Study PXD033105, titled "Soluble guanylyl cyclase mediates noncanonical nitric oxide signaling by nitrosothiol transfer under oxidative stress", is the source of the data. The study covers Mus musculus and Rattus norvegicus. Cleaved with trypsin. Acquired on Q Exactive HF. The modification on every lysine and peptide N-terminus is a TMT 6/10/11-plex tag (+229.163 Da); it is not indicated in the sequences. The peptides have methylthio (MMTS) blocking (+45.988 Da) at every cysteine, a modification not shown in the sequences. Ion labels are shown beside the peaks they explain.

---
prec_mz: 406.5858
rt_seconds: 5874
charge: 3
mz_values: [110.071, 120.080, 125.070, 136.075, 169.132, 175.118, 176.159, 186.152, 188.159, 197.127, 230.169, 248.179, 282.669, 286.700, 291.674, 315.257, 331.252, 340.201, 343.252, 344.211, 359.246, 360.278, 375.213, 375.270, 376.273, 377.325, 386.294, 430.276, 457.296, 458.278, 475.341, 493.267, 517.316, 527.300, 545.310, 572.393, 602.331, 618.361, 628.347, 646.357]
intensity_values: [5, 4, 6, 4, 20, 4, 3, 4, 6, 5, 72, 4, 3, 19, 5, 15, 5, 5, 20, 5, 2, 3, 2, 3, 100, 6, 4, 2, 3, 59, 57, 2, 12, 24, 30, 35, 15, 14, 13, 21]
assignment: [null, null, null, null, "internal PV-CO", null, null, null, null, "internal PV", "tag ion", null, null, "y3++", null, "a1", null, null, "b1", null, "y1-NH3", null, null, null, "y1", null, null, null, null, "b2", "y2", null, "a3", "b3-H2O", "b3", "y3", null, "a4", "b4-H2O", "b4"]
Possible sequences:
1) IDSTPVK | firm, 99%
PTMs: only the fixed ones
Molecular formula: C49[13C]8H98N10[15N]2O16
Monoisotopic mass: 1216.7433 Da
Explained intensity: 83%
Bond coverage: 6 of 6
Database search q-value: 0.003
Observed mass: 1216.736 Da